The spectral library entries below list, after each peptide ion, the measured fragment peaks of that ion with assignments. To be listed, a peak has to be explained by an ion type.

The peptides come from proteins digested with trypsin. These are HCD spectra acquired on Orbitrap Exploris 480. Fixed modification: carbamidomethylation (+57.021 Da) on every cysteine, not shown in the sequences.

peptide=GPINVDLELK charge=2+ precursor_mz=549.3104
```
1) 127.086 | 74.3 [a2]
2) 129.101 | 31.8 [y1-H2O]
3) 130.086 | 14.3 [y1-NH3]
4) 147.112 | 28.1 [y1]
5) 155.080 | 100.0 [b2]
6) 240.169 | 10.4 [a3]
7) 242.187 | 3.4 [y2-H2O]
8) 250.154 | 4.7 [b3-H2O]
9) 260.195 | 26.0 [y2]
10) 268.166 | 6.5 [b3]
11) 325.188 | 4.1 [int PIN]
12) 329.144 | 9.9 [int NVD]
13) 358.159 | 9.5 [int DLE]
14) 365.182 | 2.9 [b4-NH3]
15) 371.227 | 7.1 [y3-H2O]
16) 382.207 | 4.2 [b4]
17) 389.237 | 7.5 [y3]
18) 442.227 | 7.4 [int INVD]
19) 457.227 | 4.7 [int VDLE]
20) 502.320 | 12.5 [y4]
21) 520.801 | 3.5 [y9 2+]
22) 617.348 | 20.4 [y5]
23) 716.417 | 17.3 [y6]
24) 813.431 | 6.4 [y7-NH3]
25) 830.457 | 54.7 [y7]
26) 943.541 | 23.6 [y8]
```
Conf.: 99%

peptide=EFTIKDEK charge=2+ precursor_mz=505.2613
```
1) 120.080 | 91.6 [imm F]
2) 129.102 | 100.0 [y1-H2O]
3) 130.086 | 20.5 [y1-NH3]
4) 147.112 | 36.7 [y1]
5) 249.122 | 40.5 [a2]
6) 258.143 | 42.5 [y2-H2O]
7) 259.105 | 8.0 [b2-H2O]
8) 276.154 | 32.8 [y2]
9) 277.116 | 7.9 [b2]
10) 310.172 | 4.9 [b5 2+]
11) 360.153 | 14.5 [b3-H2O]
12) 373.170 | 4.7 [y3-H2O]
13) 378.163 | 5.6 [b3]
14) 391.180 | 16.2 [y3]
15) 440.737 | 5.4 [y7 2+]
16) 458.258 | 8.0 [int TIKD]
17) 496.259 | 11.3 [prec-H2O 2+]
18) 501.259 | 5.1 [y4-H2O]
19) 519.274 | 26.5 [y4]
20) 632.358 | 12.4 [y5]
21) 716.354 | 19.1 [b6-H2O]
22) 717.348 | 4.5 [b6-NH3]
```
Conf.: 99%

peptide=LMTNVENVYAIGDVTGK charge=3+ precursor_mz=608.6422
```
1) 129.102 | 34.2 [y1-H2O]
2) 130.085 | 11.6 [y1-NH3]
3) 136.075 | 100.0 [imm Y]
4) 143.117 | 4.4 [int IG-CO]
5) 147.112 | 20.5 [y1]
6) 157.132 | 10.0 [int AI-CO]
7) 159.076 | 2.3 [int TG]
8) 171.112 | 2.2 [int IG]
9) 173.128 | 16.1 [int VT-CO]
10) 185.128 | 4.1 [int AI]
11) 186.122 | 6.5 [y2-H2O]
12) 187.107 | 2.7 [y2-NH3]
13) 201.122 | 13.2 [int VT]
14) 204.133 | 10.3 [y2]
15) 207.112 | 5.0 [int YA-CO]
16) 214.116 | 5.0 [int NV]
17) 216.096 | 7.3 [int TN]
18) 217.135 | 12.1 [a2]
19) 226.081 | 2.4 [int EN-H2O]
20) 229.117 | 6.2 [int VE]
21) 235.107 | 5.7 [int YA]
22) 235.143 | 9.1 [int VY-CO]
23) 244.092 | 2.6 [int EN]
24) 245.131 | 5.1 [b2]
25) 263.139 | 3.7 [int VY]
26) 272.123 | 2.5 [int GDV]
27) 298.139 | 2.2 [int DVT-H2O]
28) 305.180 | 18.5 [y3]
29) 315.165 | 3.8 [int TNV]
30) 316.151 | 2.6 [int DVT]
31) 343.161 | 5.0 [int NVE]
32) 357.173 | 2.7 [int AIGD]
33) 373.170 | 2.3 [int GDVT]
34) 404.249 | 8.8 [y4]
35) 444.209 | 2.6 [int TNVE]
36) 519.272 | 4.0 [y5]
37) 542.262 | 2.4 [b5-NH3]
38) 559.287 | 6.8 [b5]
39) 576.296 | 36.8 [y6]
40) 688.330 | 3.8 [b6]
41) 689.382 | 23.5 [y7]
42) 760.415 | 30.7 [y8]
43) 784.369 | 2.5 [b7-H2O]
44) 785.349 | 7.0 [b7-NH3]
45) 802.374 | 7.7 [b7]
46) 883.428 | 2.7 [b8-H2O]
47) 901.434 | 9.2 [b8]
48) 923.478 | 17.2 [y9]
```
Conf.: 99%

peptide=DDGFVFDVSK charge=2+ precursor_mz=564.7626
```
1) 120.080 | 100.0 [imm F]
2) 129.101 | 36.4 [y1-H2O]
3) 130.085 | 13.5 [y1-NH3]
4) 147.112 | 28.9 [y1]
5) 159.111 | 3.2 [int VS-CO]
6) 169.096 | 2.1 [int VS-H2O]
7) 177.101 | 27.0 [int GF-CO]
8) 187.106 | 10.3 [int VS]
9) 203.065 | 50.7 [a2]
10) 205.096 | 12.7 [int GF]
11) 215.102 | 4.2 [int DV]
12) 216.133 | 11.7 [y2-H2O]
13) 219.148 | 14.6 [int FV-CO]
14) 231.060 | 87.7 [b2]
15) 234.143 | 65.1 [y2]
16) 247.143 | 10.6 [int FV]
17) 263.101 | 16.7 [int FD]
18) 270.071 | 7.9 [b3-H2O]
19) 288.081 | 82.7 [b3]
20) 304.164 | 7.9 [int GFV]
21) 315.202 | 4.4 [y3-H2O]
22) 320.123 | 3.2 [int DGF]
23) 333.211 | 36.8 [y3]
24) 362.168 | 52.6 [int VFD]
25) 407.154 | 16.7 [a4]
26) 419.190 | 2.7 [int DGFV]
27) 435.150 | 7.9 [b4]
28) 448.237 | 32.0 [y4]
29) 461.236 | 5.7 [int VFDV]
30) 509.238 | 4.6 [int FVFD]
31) 577.292 | 3.2 [y5-H2O]
32) 595.304 | 78.9 [y5]
33) 676.367 | 3.0 [y6-H2O]
34) 694.372 | 69.1 [y6]
35) 841.444 | 10.2 [y7]
36) 898.459 | 19.1 [y8]
```
Conf.: 99%